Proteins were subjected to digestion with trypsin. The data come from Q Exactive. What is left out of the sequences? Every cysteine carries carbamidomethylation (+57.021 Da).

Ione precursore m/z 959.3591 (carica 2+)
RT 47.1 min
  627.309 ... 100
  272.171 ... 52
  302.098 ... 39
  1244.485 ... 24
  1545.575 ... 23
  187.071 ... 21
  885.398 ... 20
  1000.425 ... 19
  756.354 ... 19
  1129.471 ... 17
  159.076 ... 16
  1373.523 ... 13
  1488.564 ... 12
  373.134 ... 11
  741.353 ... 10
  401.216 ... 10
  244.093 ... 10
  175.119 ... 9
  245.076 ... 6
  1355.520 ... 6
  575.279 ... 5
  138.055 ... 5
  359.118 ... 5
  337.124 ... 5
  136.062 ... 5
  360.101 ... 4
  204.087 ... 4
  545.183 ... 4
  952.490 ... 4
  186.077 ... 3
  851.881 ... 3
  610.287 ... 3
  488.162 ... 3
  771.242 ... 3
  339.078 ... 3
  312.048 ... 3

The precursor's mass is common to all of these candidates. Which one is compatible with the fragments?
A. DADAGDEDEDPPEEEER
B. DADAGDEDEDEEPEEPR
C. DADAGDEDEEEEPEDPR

Chosen: B (DADAGDEDEDEEPEEPR).

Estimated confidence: firm, 99%
Peak assignments: y1 at 175.119 | y2 at 272.171 | y3 at 401.216 | y5 at 627.309 | y6 at 756.354 | y7 at 885.398 | y8 at 1000.425 | y9 at 1129.471 | y10 at 1244.485 | y11 at 1373.523 | y12 at 1488.564 | y13 at 1545.575 | b2 at 187.071 | b3 at 302.098 | b4 at 373.134 | b6 at 545.183 | y5-NH3 at 610.287 | y11-H2O at 1355.520 | b8-H2O at 771.242 | a2 at 159.076 | internal DAG at 244.093 | internal DE at 245.076 | internal DAGD at 359.118 | internal DED at 360.101